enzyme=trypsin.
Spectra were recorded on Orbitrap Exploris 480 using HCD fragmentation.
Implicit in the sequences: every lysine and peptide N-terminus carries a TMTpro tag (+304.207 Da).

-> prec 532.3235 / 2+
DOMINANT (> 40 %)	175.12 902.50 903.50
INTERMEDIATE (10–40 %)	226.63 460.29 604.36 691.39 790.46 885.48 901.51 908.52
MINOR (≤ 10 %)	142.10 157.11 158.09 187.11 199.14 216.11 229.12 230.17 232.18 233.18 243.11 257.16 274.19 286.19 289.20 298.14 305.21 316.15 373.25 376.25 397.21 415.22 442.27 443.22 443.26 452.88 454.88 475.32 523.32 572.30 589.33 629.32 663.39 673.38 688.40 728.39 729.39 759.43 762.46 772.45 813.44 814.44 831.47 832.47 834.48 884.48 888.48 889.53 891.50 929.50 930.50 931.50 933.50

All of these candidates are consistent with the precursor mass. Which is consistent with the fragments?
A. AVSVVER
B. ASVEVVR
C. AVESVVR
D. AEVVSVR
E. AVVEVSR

The answer is C.

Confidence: very high
Ion assignments: 157.11 -> y1-H2O | 158.09 -> y1-NH3 | 175.12 -> y1 | 257.16 -> y2-NH3 | 274.19 -> y2 | 298.14 -> int. VES-H2O | 305.21 -> whole tag | 316.15 -> int. VES | 373.25 -> y3 | 376.25 -> b1 | 415.22 -> int. VESV | 442.27 -> y4-H2O | 443.26 -> y4-NH3 | 460.29 -> y4 | 475.32 -> b2 | 523.32 -> precursor-H2O++ | 572.30 -> y5-NH3 | 589.33 -> y5 | 604.36 -> b3 | 663.39 -> a4 | 673.38 -> b4-H2O | 688.40 -> y6 | 691.39 -> b4 | 762.46 -> a5 | 772.45 -> b5-H2O | 790.46 -> b5 | 889.53 -> b6